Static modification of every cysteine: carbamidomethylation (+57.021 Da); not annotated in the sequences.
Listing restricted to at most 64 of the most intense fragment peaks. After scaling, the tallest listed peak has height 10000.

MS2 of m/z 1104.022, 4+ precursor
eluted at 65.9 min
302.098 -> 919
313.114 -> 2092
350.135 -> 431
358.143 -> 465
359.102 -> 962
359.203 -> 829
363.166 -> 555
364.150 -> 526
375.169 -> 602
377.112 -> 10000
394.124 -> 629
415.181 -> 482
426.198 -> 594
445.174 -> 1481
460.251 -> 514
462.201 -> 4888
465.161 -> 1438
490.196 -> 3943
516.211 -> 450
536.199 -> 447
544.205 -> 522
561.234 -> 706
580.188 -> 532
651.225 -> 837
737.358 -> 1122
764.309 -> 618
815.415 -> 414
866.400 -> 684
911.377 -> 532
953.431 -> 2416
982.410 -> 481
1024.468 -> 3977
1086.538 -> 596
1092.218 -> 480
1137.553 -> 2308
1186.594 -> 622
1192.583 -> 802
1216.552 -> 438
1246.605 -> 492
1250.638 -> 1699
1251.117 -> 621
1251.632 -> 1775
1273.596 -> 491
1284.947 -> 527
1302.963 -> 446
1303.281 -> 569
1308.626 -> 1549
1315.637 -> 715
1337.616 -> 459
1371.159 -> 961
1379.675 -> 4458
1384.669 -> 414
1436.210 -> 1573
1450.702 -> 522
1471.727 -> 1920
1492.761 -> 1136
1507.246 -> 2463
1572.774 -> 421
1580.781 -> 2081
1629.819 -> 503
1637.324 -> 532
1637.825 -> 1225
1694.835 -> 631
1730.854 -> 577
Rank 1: DM(ox)NIADYDADLFAAIQEETVRQEEHIELIASENYTSPR, 0.99
PTMs: oxidation on M2
Elemental formula: C189H290N50O70S
Calculated monoisotopic mass: 4412.0391 Da
Matched intensity: 84%
Backbone bonds with an ion: 25 of 37
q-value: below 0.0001
From protein: Serine hydroxymethyltransferase (glyA, B6EHX0)
Residues: 5-42
Observed mass: 4412.059 Da
Ions assigned: 302.098 int DAD, 313.114 b3-64, 350.135 int ADY, 359.102 b3-18, 359.203 y3, 375.169 int M(ox)NI, 377.112 b3, 394.124 int DYD, 415.181 int DADL, 426.198 b4-64, 460.251 y4, 462.201 a4, 465.161 int ADYD, 490.196 b4, 544.205 b5-17, 561.234 b5, 737.358 y6, 815.415 y14^2, 866.400 y7, 953.431 y8, 1024.468 y9, 1086.538 y18^2, 1137.553 y10, 1186.594 y20^2, 1246.605 y32^3, 1250.638 y11, 1251.117 y21^2, 1251.632 y11 13C, 1284.947 y33^3, 1308.626 y34^3, 1315.637 y22^2, 1371.159 y23-17^2, 1379.675 y12, 1436.210 y24^2, 1471.727 y25^2, 1492.761 y13, 1507.246 y26^2, 1580.781 y27^2, 1629.819 y14, 1637.324 y28^2, 1637.825 y28^2 13C, 1694.835 y29^2

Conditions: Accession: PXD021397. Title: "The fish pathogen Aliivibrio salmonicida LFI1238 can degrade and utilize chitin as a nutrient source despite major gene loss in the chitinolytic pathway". The sample under study is from Aliivibrio salmonicida LFI1238. Experimental condition: strain: LFI1238; medium: minimal medium with 1% beta-chitin as sole carbon source; time: mid-exponential phase. The digestion used trypsin. For these measurements the instrument was Q Exactive and fragmentation was done by HCD.